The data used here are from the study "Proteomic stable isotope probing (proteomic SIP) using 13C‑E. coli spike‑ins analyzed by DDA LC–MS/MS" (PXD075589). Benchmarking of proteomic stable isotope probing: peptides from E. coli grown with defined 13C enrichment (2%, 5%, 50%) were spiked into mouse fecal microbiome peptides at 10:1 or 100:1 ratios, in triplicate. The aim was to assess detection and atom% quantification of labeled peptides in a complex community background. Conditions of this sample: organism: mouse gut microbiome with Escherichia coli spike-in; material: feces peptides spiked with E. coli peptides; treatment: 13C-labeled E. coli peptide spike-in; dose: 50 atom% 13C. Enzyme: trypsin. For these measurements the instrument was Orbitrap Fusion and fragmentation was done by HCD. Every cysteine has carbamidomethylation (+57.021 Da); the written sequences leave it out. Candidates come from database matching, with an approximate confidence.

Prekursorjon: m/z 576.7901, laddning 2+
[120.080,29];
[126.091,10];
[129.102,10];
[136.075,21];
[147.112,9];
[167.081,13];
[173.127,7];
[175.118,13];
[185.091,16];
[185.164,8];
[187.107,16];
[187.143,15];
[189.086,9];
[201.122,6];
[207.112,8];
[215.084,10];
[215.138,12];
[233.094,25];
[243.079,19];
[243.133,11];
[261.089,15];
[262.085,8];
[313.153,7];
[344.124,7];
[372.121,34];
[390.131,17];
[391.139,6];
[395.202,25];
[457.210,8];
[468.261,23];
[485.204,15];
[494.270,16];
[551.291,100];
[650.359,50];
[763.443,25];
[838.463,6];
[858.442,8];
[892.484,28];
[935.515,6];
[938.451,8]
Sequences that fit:
1. EMELVGVGYR	0.99
Modifications: none | Calculated monoisotopic mass: 1151.5645 Da | Share of listed intensity explained: 63% | Bond coverage: 7 of 9 | Order not shown by the fragments: E1-M2, G8-Y9
What each peak is: 136.08 immonium Y, 175.12 y1, 215.14 int EL-CO, 233.09 a2, 243.08 b2-H2O, 243.13 int EL, 261.09 b2, 372.12 b3-H2O, 390.13 b3, 395.20 y3, 485.20 b4-H2O, 494.27 y4, 551.29 y5, 650.36 y6, 763.44 y7, 892.48 y8